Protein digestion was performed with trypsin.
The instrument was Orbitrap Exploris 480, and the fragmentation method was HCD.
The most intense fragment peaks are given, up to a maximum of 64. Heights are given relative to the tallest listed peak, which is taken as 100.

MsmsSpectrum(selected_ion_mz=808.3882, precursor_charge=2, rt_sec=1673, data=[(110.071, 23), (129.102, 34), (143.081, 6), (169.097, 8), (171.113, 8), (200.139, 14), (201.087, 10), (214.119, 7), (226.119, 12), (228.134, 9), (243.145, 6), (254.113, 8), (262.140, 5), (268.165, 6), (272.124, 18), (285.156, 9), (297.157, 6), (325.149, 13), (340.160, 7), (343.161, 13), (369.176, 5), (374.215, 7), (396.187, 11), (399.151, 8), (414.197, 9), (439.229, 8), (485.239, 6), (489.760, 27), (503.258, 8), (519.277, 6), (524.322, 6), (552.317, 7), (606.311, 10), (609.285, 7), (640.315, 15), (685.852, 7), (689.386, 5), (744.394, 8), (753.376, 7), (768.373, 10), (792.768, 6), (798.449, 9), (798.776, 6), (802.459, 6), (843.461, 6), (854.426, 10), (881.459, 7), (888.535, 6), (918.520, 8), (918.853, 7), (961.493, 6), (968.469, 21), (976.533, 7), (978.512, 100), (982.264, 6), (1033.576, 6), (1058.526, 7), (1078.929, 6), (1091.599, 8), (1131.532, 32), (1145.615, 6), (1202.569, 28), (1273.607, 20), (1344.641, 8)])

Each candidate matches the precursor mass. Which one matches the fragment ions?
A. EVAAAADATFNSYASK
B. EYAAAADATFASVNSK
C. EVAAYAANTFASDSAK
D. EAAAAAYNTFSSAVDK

Choice D, EAAAAAYNTFSSAVDK. Matched b and y ions per candidate: 0 for A, 0 for B, 0 for C and 15 for D.

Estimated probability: 99%
Assigned peaks: 129.102 y1-H2O; 201.087 b2; 214.119 int AAA; 254.113 b3-H2O; 262.140 y2; 272.124 b3; 325.149 b4-H2O; 343.161 b4; 396.187 b5-H2O; 414.197 b5; 485.239 b6; 519.277 y5; 606.311 y6; 753.376 y7; 854.426 y8; 968.469 y9; 1131.532 y10; 1202.569 y11; 1273.607 y12; 1344.641 y13
Looks chimeric with: LGGGPAVIHGTANHPNLVARLEIVADKNKIPLQHEAAGR, 5+, precursor 807.65. Ions: 171.113 b2; 228.134 b3; 285.156 b4; 374.215 y4; 503.258 y5; 552.317 b7; 640.315 y6; 768.373 y7; 802.459 b9; 881.459 y8; 978.512 y9; 1091.599 y10